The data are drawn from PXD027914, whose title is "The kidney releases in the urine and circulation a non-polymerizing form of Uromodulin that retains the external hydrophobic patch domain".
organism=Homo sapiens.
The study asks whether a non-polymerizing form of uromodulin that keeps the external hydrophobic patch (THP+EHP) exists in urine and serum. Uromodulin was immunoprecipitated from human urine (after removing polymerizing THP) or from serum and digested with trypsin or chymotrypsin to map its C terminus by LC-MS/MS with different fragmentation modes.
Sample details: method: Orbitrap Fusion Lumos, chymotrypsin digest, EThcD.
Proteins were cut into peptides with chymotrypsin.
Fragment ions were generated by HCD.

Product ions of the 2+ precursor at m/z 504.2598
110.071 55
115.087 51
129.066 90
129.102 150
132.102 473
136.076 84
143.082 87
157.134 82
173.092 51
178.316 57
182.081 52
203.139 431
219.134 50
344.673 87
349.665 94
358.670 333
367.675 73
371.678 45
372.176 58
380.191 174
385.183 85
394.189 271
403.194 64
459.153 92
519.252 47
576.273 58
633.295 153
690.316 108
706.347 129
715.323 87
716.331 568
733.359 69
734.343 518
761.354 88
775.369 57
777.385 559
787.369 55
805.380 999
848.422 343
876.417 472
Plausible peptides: {"SRSTSGGTAAL": "99%"}
Monoisotopic mass: 1006.5043 Da; Mass error: +0.7 ppm; Matched intensity: 78%; Bond coverage: 6 of 10; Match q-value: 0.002; From protein: Immunoglobulin heavy constant gamma 3 (IGHG3, P01860); Observed mass: 1006.505 Da; Residues the ladder does not order: S1-S5
Marked peaks: b9 at 805.380; b8-18 at 716.331; a9 at 777.385; b8 at 734.343; y1 at 132.102; b10 at 876.417; y2 at 203.139; a10 at 848.422; b8-18(2+) at 358.670; b9-18(2+) at 394.189; b7 at 633.295; a8 at 706.347; AA internal at 143.082; b8(2+) at 367.675; b9(2+) at 403.194; b6 at 576.273; b9-18 at 787.369; AA-28 internal at 115.087; TA internal at 173.092; b5 at 519.252